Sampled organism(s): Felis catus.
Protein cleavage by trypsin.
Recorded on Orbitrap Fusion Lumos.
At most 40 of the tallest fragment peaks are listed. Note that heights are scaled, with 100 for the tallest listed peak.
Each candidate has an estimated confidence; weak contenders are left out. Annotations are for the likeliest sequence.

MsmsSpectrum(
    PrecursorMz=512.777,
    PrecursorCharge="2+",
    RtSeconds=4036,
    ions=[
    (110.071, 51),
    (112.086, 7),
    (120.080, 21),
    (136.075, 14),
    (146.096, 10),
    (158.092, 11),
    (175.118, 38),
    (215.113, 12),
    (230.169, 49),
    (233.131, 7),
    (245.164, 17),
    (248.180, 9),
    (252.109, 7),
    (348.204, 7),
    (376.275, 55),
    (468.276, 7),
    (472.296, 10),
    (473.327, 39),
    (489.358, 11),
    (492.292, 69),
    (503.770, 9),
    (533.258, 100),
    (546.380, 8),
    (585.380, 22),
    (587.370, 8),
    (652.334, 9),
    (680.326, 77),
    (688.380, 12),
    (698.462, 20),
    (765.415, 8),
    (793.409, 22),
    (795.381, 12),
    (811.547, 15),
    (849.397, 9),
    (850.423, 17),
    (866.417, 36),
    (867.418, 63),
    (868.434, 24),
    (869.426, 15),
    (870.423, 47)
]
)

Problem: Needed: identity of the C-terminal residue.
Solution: Residue: arginine (R).

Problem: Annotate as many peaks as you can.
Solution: 175.118 is y1 | 492.292 is y4 | 533.258 is b3 | 680.326 is b4 | 793.409 is b5 | 850.423 is b6 | 158.092 is y1-NH3 | 215.113 is y2-NH3 | 652.334 is a4 | 765.415 is a5 | 503.770 is p-H2O²⁺ | 112.086 is R-NH3 immonium | 120.080 is F immonium | 230.169 is cleaved tag

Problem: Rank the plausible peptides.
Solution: {"[TMT6plex]-GMDFIGR": "very likely, 90%"}

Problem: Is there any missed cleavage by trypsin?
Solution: No, none.

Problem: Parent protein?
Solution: Rhodanese domain-containing protein (PDPR, A0ABI7W0Z3), residues 746 to 752.

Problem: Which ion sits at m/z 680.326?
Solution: The peak at m/z 680.326 comes from b4, that is, the first 4 residues (GMDF), charge 1+.